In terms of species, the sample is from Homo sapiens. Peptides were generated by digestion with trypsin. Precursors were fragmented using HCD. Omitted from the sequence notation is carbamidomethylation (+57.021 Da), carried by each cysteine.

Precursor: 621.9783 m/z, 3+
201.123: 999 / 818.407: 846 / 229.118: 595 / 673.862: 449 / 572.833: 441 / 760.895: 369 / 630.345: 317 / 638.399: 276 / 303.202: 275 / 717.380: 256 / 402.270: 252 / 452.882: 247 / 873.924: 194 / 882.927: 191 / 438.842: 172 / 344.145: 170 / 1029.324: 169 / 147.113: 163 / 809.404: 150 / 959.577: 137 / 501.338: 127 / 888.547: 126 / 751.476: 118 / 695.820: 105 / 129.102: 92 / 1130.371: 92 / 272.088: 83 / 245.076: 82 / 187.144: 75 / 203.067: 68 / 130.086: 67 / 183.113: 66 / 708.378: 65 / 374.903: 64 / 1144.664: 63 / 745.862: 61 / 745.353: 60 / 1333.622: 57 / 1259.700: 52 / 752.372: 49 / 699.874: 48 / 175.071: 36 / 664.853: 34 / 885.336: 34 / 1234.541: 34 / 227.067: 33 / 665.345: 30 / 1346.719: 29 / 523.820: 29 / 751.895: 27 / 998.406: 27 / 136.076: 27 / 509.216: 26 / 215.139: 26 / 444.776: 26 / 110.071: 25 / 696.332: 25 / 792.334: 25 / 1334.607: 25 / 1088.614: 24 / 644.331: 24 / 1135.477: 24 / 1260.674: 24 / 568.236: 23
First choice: VEDSSSN[Deamidated]GQAHIHVVGVK
Estimated confidence: secure, 99%
Mods: deamidation on N7; Calculated monoisotopic mass: 1862.9123 Da; Matched intensity: 81%; From protein: AT-rich interactive domain-containing protein 2 (ARID2, Q68CP9); Protein positions: 583-600; Taxon: Homo sapiens; Precursor neutral mass: 1862.913 Da; Order not fixed by the main ion series: G8-Q9, G16-V17
Assignments: 110.071 H immonium, 129.102 y1-H2O, 130.086 y1-NH3, 147.113 y1, 175.071 SS internal, 201.123 a2, 203.067 DS internal, 227.067 ED-H2O internal, 229.118 b2, 245.076 ED internal, 303.202 y3, 344.145 b3, 402.270 y4, 444.776 y8^2, 501.338 y5, 572.833 y11^2, 630.345 y12^2, 638.399 y6, 664.853 y13-H2O^2, 665.345 y13-NH3^2, 673.862 y13^2, 708.378 y14-H2O^2, 717.380 y14^2, 751.476 y7, 751.895 y15-H2O^2, 752.372 y15-NH3^2, 760.895 y15^2, 809.404 y16-H2O^2, 818.407 y16^2, 873.924 y17-H2O^2, 882.927 y17^2, 888.547 y8, 959.577 y9, 1144.664 y11, 1259.700 y12, 1346.719 y13